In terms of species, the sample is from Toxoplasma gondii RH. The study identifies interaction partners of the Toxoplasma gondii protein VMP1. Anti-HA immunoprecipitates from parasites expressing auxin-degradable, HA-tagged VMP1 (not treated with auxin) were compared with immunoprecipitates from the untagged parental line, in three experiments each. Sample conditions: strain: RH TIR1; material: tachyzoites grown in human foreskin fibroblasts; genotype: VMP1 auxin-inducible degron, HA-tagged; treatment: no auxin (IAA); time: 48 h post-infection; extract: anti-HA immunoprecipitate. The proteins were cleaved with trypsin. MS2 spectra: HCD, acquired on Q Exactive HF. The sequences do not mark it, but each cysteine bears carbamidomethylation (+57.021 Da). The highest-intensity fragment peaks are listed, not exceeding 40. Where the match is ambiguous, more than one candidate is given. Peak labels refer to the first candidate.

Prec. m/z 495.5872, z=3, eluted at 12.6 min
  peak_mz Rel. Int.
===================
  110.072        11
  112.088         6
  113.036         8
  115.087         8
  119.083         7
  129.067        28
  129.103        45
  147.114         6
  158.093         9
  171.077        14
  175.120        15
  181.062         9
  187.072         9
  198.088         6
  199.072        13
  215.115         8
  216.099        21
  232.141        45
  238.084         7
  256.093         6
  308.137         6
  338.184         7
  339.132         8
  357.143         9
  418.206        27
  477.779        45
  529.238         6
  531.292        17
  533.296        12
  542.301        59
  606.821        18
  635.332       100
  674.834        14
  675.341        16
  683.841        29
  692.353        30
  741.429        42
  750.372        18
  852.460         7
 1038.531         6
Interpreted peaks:
mz,ion
635.33,y12^2+
542.30,y10^2+
477.78,y9^2+
232.14,y2
741.43,y7
692.35,y13^2+
683.84,y13-NH3^2+
418.21,y4
216.10,b2
606.82,y11^2+
531.29,y5
175.12,y1
199.07,b2-NH3
533.30,y10-H2O^2+
187.07,int(GE)
158.09,y1-NH3
215.12,y2-NH3
112.09,Imm-R-NH3
198.09,b2-H2O
256.09,b3-NH3
Peptide candidates: {"TNGEEGRPLLGEGR": "99%"}
Modifications: none | Monoisotopic mass: 1483.7379 Da | Intensity explained: 68% | Measured neutral mass: 1483.740 Da